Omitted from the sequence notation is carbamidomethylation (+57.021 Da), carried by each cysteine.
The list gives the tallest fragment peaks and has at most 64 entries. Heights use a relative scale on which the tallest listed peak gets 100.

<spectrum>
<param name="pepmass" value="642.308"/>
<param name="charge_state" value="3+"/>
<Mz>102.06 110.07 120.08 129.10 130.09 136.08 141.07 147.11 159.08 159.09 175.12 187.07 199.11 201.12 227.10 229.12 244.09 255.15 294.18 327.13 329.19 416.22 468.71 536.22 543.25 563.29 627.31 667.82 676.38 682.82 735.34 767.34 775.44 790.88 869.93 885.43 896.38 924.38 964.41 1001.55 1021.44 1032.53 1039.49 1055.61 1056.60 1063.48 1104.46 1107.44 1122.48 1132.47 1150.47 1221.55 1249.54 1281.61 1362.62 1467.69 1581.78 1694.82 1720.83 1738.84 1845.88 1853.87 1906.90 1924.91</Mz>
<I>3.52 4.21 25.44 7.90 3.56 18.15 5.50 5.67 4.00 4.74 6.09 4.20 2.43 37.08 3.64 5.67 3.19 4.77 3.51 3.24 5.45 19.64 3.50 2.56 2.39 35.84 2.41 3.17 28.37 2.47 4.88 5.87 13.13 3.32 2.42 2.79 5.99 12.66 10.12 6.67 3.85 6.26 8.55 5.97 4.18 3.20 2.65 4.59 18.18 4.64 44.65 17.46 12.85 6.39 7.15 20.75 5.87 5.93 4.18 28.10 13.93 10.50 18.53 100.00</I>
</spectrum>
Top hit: ADGTIWLEPEVLFSGPR with a calcium ion in place of two protons (+37.947 Da); the site is not settled
Match confidence: high
From protein: Retinoid isomerohydrolase (rpe65a, Q6PBW5)
Position in protein: 397-413
Organism: Danio rerio
Neutral mass: 1923.902 Da
Marked peaks:
m/z 102.06: E immonium
m/z 120.08: F immonium
m/z 159.08: a(2)
m/z 159.09: W immonium
m/z 175.12: y(1)
m/z 187.07: b(2)
m/z 199.11: internal PE-CO
m/z 201.12: internal EV-CO
m/z 227.10: internal PE
m/z 229.12: internal EV
m/z 244.09: b(3)
m/z 255.15: y(2)-NH3
m/z 327.13: b(4)-H2O
m/z 329.19: y(3)
m/z 416.22: y(4)
m/z 563.29: y(5)
m/z 676.38: y(6)
m/z 775.44: y(7)
m/z 790.88: y(13)++
m/z 869.93: y(15)++
m/z 896.38: a(8)
m/z 924.38: b(8)
m/z 1001.55: y(9)
m/z 1021.44: b(9)
m/z 1122.48: a(10)
m/z 1132.47: b(10)-H2O
m/z 1150.47: b(10)
m/z 1221.55: a(11)
m/z 1249.54: b(11)
m/z 1281.61: y(11)
m/z 1362.62: b(12)
m/z 1467.69: y(12)
m/z 1720.83: y(15)-H2O
m/z 1738.84: y(15)
m/z 1853.87: y(16)
m/z 1924.91: precursor

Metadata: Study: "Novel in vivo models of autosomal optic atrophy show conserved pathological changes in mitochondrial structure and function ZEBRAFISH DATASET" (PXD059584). The sample was obtained from Danio rerio. Proteins were digested with trypsin. The instrument in this experiment was Q Exactive. Where isotope peaks gave a fragment's charge, it was converted to its singly charged m/z.